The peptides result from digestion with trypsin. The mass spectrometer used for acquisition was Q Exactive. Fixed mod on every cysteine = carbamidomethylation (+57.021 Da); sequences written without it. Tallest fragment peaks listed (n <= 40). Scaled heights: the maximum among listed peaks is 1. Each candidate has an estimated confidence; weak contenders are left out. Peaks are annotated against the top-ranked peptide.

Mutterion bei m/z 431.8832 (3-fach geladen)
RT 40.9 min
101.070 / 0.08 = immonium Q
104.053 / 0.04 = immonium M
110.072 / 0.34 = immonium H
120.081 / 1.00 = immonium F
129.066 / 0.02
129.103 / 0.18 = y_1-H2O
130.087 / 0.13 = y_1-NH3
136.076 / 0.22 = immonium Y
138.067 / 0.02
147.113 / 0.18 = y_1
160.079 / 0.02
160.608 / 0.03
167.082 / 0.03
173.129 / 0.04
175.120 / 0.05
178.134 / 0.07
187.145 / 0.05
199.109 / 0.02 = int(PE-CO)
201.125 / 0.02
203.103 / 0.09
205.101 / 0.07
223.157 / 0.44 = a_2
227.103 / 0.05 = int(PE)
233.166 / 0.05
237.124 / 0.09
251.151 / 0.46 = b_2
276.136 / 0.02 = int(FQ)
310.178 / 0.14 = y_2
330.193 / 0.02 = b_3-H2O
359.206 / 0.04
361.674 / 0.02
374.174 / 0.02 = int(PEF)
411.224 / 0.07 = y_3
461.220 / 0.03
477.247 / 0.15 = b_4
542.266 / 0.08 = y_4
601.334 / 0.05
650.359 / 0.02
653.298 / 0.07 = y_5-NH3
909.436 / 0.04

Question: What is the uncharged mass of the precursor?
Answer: It comes to 1292.628 Da, via (m/z − 1.00728) × 3.

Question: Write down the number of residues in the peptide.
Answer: 10 residues.

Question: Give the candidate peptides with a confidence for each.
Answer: HIPEFQMTYK
Estimated probability: 99%
Other possibilities: n/a

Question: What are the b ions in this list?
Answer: b2 and b4.

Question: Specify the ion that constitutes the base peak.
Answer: Peak at m/z 120.081, assigned immonium F: the immonium ion of phenylalanine.